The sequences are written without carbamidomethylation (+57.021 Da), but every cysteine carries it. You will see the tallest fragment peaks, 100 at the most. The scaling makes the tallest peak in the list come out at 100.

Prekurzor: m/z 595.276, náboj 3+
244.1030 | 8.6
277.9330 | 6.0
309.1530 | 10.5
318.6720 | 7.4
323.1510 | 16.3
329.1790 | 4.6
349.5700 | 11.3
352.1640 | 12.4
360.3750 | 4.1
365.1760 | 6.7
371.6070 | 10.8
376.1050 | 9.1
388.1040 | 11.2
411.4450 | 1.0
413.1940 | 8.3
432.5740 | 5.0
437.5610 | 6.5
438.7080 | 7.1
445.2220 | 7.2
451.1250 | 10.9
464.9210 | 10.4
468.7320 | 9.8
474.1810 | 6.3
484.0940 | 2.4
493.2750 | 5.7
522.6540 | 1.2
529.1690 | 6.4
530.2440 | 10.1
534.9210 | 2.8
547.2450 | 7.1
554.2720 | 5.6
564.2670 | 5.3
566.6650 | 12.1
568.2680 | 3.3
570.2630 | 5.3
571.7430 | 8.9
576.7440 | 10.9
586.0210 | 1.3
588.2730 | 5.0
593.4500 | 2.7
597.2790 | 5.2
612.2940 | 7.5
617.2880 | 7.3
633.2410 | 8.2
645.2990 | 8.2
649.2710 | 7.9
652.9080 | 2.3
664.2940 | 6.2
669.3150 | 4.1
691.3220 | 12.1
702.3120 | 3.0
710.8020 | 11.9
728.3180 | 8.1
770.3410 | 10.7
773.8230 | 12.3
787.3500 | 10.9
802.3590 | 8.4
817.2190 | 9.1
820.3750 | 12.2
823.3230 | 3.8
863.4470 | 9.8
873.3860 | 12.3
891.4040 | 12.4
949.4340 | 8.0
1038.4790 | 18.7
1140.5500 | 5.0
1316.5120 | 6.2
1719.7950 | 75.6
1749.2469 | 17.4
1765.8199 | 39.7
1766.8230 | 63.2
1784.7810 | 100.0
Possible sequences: {"RFM[Oxidation]GHTFAETQDEAK": 0.90}
Chemical formula: C76H114N22O26S | Theoretical neutral mass: 1782.7995 Da | Explained intensity: 17% | Bonds covered: 5 of 14 | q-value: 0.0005 | Organism: Flavobacterium johnsoniae | Measured neutral mass: 1782.806 Da | Residues the ladder does not order: R1-H5, T10-K15
Ion assignments: 1038.4790 [y9] | 323.1510 [b5^2+] | 891.4040 [y8] | 873.3860 [y8-18] | 820.3750 [y7] | 691.3220 [y6] | 710.8020 [b12-17^2+] | 802.3590 [y7-18] | 645.2990 [b5] | 728.3180 [b6-18] | 547.2450 [b9^2+] | 570.2630 [y10^2+] | 329.1790 [y3-18]

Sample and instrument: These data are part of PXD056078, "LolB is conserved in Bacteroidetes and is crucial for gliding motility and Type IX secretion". The sample under study is from Flavobacterium johnsoniae. Protease: trypsin. Recorded on timsTOF Pro.